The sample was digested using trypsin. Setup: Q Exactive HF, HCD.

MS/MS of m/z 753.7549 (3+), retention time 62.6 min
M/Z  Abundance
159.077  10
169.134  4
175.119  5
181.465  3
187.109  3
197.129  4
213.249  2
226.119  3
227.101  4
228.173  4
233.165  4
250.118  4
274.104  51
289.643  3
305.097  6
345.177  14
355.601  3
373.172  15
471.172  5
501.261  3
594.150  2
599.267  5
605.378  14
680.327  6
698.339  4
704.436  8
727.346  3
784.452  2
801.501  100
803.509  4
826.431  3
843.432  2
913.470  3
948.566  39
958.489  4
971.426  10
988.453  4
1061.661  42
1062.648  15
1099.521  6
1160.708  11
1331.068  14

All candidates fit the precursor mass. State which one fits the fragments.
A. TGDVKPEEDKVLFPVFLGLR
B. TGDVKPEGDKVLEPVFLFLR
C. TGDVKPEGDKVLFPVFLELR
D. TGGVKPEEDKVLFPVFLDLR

A (TGDVKPEEDKVLFPVFLGLR). How many b and y ions does each candidate match? 13 for A, 5 for B, 5 for C and 2 for D.

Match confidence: 99%
Peak labels: 175.119 y1, 605.378 y5, 704.436 y6, 801.501 y7, 948.566 y8, 1061.661 y9, 1160.708 y10, 159.077 b2, 274.104 b3, 373.172 b4, 501.261 b5, 971.426 b9, 1099.521 b10, 345.177 a4, 169.134 internal-PV-CO, 197.129 internal-PV, 227.101 internal-PE, 471.172 internal-PEED, 599.267 internal-PEEDK, 698.339 internal-PEEDKV